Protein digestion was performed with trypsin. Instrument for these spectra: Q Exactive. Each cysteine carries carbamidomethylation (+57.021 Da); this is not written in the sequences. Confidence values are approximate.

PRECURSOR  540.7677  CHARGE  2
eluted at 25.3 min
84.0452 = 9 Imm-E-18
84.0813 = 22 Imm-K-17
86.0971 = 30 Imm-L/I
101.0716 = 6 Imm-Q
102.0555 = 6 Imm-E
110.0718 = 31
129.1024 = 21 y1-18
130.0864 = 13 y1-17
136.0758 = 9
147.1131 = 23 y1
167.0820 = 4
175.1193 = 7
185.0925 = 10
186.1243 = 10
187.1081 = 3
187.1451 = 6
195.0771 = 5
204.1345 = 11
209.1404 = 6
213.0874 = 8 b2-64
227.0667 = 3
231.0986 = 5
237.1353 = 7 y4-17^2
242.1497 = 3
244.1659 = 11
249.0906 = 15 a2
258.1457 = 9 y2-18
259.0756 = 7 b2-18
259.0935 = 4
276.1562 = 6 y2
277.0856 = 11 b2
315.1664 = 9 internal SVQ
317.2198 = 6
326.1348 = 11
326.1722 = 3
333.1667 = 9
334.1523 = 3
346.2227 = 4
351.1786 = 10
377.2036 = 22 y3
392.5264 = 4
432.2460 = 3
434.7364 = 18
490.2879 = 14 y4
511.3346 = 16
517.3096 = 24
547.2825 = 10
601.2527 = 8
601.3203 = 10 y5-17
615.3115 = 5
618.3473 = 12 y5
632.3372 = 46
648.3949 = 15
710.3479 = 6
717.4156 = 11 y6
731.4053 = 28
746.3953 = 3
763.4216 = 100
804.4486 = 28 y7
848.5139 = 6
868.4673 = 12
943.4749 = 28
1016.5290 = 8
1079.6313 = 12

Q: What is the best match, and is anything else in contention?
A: M[Oxidation]ESVQITEK (99%)
Probable co-eluting peptide: RGALLHDIGK (2+), giving y2 204.13, y3 317.22, y4 432.25, b5 511.33, b6 648.39, b7 763.42